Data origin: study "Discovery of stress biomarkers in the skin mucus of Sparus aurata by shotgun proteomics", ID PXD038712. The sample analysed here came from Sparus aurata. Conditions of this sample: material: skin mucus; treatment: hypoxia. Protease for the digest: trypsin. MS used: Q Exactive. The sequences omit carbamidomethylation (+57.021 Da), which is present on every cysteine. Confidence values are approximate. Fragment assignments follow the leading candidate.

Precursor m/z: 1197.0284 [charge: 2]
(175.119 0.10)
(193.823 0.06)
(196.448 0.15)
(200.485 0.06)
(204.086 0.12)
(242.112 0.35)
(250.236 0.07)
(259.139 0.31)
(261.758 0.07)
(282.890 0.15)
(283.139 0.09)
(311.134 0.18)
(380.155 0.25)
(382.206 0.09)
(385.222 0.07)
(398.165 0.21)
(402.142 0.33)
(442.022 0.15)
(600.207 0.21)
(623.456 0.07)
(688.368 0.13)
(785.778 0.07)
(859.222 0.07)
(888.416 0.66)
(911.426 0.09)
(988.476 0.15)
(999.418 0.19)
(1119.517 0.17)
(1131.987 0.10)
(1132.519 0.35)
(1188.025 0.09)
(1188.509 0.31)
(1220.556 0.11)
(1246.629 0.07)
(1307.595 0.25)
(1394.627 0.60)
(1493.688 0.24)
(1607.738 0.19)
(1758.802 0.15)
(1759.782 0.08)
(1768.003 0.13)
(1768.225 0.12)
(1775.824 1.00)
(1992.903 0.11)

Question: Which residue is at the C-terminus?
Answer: K = lysine.

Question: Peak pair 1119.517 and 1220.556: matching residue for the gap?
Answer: With a residue mass of 101.048, threonine (T) matches the gap of 101.039.

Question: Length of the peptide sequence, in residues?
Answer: A total of 21 residues.

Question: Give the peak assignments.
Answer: y16 (1775.824) | y16^2+ (888.416) | y12 (1394.627) | b2 (242.112) | b3 (402.142) | precursor-17^2+ (1188.509) | y11 (1307.595) | y13 (1493.688) | b5-18 (600.207) | y14 (1607.738) | b9 (999.418) | y9 (1119.517) | y16-17 (1758.802) | y8 (988.476) | y5 (688.368) | y10 (1220.556) | y20-17^2+ (1131.987) | precursor-18^2+ (1188.025) | internal PAN (283.139) | internal PANV (382.206)

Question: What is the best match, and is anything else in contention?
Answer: [Acetyl]-AQCSEPANVSSTMNGEQQERK (99%)